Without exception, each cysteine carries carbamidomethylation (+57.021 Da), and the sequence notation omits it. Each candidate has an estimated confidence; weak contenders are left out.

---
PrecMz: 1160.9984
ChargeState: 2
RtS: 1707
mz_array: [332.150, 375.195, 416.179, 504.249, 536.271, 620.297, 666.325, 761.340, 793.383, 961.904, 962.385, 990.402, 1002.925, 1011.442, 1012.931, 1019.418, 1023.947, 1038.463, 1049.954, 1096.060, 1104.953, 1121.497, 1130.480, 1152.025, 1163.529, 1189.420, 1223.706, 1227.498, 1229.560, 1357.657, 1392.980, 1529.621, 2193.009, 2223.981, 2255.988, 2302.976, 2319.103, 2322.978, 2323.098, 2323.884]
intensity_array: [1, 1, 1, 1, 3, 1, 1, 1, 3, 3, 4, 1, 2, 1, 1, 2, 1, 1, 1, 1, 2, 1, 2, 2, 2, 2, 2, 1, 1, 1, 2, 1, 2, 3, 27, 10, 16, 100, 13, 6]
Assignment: IGEVHEGAATM[+15.9949]DWM[+15.9949]EQEAER - high
Theoretical neutral mass: 2319.9736 Da | Precursor mass error: +3.7 ppm | Share of listed intensity explained: 6% | Bonds covered: 5 of 19 | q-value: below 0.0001 | From protein: Elongation factor G (fusA, A0A3M7LG00) | Residues: 38-57 | Protein's organism: Chryseobacterium nematophagum | Measured neutral mass: 2319.982 Da
Fragment ions: y3 = 375.195; y4 = 504.249; y6 = 761.340; b8 = 793.383; y16 2+ = 961.904; y17-NH3 2+ = 1002.925; b12-CH4SO = 1163.529

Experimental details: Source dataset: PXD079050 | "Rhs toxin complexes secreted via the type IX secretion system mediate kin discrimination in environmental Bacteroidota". Species sampled: Chryseobacterium nematophagum. Proteolytic enzyme: trypsin. Mass spectrometer used: timsTOF HT.